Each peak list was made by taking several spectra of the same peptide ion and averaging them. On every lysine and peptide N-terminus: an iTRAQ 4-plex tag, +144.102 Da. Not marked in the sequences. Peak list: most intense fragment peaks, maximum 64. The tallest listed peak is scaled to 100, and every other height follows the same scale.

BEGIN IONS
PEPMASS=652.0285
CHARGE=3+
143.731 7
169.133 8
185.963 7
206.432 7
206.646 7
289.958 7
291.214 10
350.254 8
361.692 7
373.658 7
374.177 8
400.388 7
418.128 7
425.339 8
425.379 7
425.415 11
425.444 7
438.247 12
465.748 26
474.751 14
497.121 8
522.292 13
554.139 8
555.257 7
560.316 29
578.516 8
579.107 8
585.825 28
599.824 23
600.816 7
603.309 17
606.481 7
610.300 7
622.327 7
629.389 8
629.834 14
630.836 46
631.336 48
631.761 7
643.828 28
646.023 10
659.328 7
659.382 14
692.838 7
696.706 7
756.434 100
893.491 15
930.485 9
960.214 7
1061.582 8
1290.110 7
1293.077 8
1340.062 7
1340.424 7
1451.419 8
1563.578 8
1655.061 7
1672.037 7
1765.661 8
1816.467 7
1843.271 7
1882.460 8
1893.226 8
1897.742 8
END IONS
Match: NDKNTSIHPVINASR
P(correct): 90%
Modifications: only the fixed ones
Matched intensity: 35%
Peak annotations: b(2) at 374.18; y(8)-H2O^2 at 438.25; b(6)-H2O^2 at 465.75; b(6)^2 at 474.75; b(7)-H2O^2 at 522.29; y(5) at 560.32; b(8)^2 at 599.82; p-H2O^3 at 646.02; y(6) at 659.38; y(7) at 756.43; y(8) at 893.49; b(6)-H2O at 930.49; b(7) at 1061.58

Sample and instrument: Source species: Plasmodium falciparum. MS/MS fragmentation: HCD.